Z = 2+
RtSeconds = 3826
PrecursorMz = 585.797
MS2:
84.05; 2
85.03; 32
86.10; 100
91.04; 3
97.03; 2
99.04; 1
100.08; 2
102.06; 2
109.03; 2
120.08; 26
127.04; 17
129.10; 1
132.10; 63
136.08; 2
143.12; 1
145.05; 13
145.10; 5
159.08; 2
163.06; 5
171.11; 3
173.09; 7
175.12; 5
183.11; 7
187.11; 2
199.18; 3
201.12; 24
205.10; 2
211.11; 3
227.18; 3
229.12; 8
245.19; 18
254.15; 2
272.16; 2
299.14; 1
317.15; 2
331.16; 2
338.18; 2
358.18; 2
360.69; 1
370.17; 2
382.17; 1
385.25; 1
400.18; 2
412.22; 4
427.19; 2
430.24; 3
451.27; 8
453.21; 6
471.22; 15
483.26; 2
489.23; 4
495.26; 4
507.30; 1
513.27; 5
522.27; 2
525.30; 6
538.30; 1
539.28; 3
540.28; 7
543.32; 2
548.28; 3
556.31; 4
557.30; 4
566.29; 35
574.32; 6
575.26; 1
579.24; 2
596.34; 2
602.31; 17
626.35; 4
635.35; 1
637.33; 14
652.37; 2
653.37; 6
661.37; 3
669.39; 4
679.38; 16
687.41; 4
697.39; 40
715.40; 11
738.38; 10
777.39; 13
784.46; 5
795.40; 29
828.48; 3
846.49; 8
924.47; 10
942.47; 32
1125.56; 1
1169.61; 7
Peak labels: Imm-E-H2O 84.05, Imm-L/I 86.10, a(1) 102.06, Imm-F 120.08, Imm-Y 136.08, int. TA-CO 145.10, int. GT 159.08, int. TA 173.09, y(1) 175.12, a(2) 201.12, int. FG 205.10, b(2)-H2O 211.11, b(2) 229.12, y(2) 338.18, b(3)-H2O 358.18, y(6)-H2O 2+ 360.69, y(3) 451.27, y(4)-H2O 548.28, y(4) 566.29, y(5) 637.33, y(6) 738.38, y(7)-H2O 777.39, y(7) 795.40, y(8)-H2O 924.47, y(8) 942.47
Assignment: EVFGTADLYR - firm
Modifications: none | Theoretical neutral mass: 1169.5717 Da | Intensity explained: 45% | Cleavages seen: 8 of 9 | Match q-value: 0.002 | Species: Homo sapiens | Precursor neutral mass: 1169.579 Da

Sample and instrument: The sample originates from Homo sapiens. Sample details: extract: MHC class I immunoprecipitated peptides. No protease step here; the peptides were measured undigested. Instrument: orbitrap.